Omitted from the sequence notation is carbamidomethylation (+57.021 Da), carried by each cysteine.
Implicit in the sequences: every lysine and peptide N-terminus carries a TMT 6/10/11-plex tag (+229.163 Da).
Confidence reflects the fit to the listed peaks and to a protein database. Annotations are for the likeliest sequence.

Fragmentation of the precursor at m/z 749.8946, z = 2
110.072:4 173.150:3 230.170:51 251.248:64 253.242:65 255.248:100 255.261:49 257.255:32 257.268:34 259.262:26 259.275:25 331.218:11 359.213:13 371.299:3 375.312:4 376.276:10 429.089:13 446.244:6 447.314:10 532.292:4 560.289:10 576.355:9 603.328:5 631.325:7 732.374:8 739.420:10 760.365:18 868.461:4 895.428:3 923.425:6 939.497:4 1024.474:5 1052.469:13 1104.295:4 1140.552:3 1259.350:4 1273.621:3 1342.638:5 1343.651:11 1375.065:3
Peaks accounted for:
* 376.276 = y1 +K
* 447.314 = y2 +A
* 576.355 = y3 +E
* 739.420 = y4 +Y
* 868.461 = y5 +E
* 939.497 = y6 +A
* 359.213 = b1 +E
* 446.244 = b2 +S
* 560.289 = b3 +N
* 631.325 = b4 +A
* 760.365 = b5 +E
* 923.425 = b6 +Y
* 1052.469 = b7 +E
* 331.218 = a1
* 532.292 = a3
* 603.328 = a4
* 732.374 = a5
* 1024.474 = a7
* 230.170 = intact tag
Peptide: ESNAEYEAK 99%
Theoretical neutral mass: 1497.7717 Da
Precursor error: +2.0 ppm
Intensity explained: 31%
Backbone bonds with an ion: 8 of 8
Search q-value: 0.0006
Source protein: ADP-ribosylation factor GTPase activating protein 2 (A0A3Q2E4Y5)
Residues: 252-260
Organism: Cyprinodon variegatus
Measured neutral mass: 1497.775 Da

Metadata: Sampled organism(s): Cyprinodon variegatus. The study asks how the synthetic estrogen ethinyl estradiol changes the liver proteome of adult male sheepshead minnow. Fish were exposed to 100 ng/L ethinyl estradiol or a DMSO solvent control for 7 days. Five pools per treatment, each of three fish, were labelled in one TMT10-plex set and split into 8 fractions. Conditions of this sample: run type: fraction series; material: liver; sex: male; TMT mix: 5 ethinyl estradiol 100 ng/L pools and 5 solvent control (DMSO) pools; time: 7 days exposure. The digest was prepared with trypsin. Source instrument: LTQ Orbitrap Elite.